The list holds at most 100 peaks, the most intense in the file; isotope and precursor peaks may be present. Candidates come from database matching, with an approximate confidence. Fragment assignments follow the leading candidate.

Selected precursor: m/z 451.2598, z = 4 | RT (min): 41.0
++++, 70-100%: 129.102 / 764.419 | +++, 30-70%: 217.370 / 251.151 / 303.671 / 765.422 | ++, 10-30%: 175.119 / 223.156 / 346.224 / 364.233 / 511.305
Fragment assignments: y1 +R = 175.119 | y6 = 764.419 | b2 +HL = 251.151 | b3 +I = 364.233 | b4 +F = 511.305 | b3-H2O = 346.224 | a2 = 223.156 | y6 isotope = 765.422
Proposed sequence: HLIFQGLTKPNQLHR
Estimated confidence: probable, 90%
Other contenders: none found
Chemical formula: C82H132N26O20; Theoretical neutral mass: 1801.0111 Da; Error: -0.6 ppm; Explained intensity: 51%; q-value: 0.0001; Protein: Mini-ribonuclease 3 (mrnC, A0AAX1K2I1); Protein positions: 30-44; Protein's organism: Streptococcus mutans; Measured neutral mass: 1801.010 Da

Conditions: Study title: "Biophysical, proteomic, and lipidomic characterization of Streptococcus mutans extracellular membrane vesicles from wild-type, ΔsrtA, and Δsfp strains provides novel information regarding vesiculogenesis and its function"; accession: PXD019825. The biological source of the sample is Streptococcus mutans serotype C. Enzymatic digestion was performed using trypsin. Mass spectrometer used: Q Exactive HF.